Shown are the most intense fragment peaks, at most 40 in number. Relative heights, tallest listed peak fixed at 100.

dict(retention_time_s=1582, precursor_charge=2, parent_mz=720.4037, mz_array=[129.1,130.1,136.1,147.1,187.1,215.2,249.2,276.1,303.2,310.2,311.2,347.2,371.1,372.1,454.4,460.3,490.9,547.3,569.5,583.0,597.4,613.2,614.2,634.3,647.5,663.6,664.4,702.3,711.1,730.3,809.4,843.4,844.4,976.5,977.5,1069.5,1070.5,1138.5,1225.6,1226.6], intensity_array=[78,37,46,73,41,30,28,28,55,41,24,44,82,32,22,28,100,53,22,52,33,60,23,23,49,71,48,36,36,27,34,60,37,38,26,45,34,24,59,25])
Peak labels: 147.1 = y1 +K, 276.1 = y2 +E, 347.2 = y3 +A, 460.3 = y4 +L, 597.4 = y5 +H, 1069.5 = y9, 371.1 = b3 +RVD, 730.3 = b6 +PVY, 843.4 = b7 +I, 490.9 = b8^2+ +H, 547.3 = b9^2+ +L, 583.0 = b10^2+ +A, 647.5 = b11^2+ +E, 129.1 = a1, 711.1 = prec-H2O^2+, 136.1 = Y immonium, 844.4 = b7 isotope, 1070.5 = y9 isotope
Suggested sequence: RVDPVYIHLAEK (0.99)
Mods: none
Molecular formula: C66H106N18O18
Error: -0.3 ppm
Matched intensity: 53%
Order not shown by the fragments: R1-D3, P4-Y6

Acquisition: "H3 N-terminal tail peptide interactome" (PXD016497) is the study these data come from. The sample was obtained from Xenopus laevis. Conditions of this sample: material: egg extract; extract: biotinylated H3.3 N-terminal tail peptide pull-down, streptavidin beads. Peptides were produced with trypsin as the protease. How were the spectra acquired? On Orbitrap Fusion, using HCD. The fragment scans are low resolution (about ±0.5 m/z).